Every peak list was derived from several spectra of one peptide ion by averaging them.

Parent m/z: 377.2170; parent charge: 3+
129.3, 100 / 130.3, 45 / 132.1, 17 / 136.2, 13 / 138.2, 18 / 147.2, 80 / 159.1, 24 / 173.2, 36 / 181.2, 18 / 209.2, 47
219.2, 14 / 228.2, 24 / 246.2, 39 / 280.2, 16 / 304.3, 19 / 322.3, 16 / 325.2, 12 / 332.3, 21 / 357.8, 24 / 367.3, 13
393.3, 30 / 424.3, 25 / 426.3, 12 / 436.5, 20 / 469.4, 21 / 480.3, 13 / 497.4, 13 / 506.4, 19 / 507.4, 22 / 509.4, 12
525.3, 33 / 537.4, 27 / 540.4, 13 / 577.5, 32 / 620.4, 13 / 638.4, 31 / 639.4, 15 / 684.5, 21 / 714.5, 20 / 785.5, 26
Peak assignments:
y1: 147.2
y2: 246.2
a2: 173.2
y5: 577.5
y3: 393.3
y7: 785.5
y6 2+: 357.8
y6: 714.5
y4: 506.4
Best match: VTGSAHALFVK (99%)
Monoisotopic mass: 1128.6291 Da | Bonds covered: 7 of 10 | Residues the ladder does not order: V1-S4

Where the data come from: The sample was obtained from Zea mays. Spectra were acquired by HCD fragmentation. Expect fragment mass errors of up to 0.5 m/z.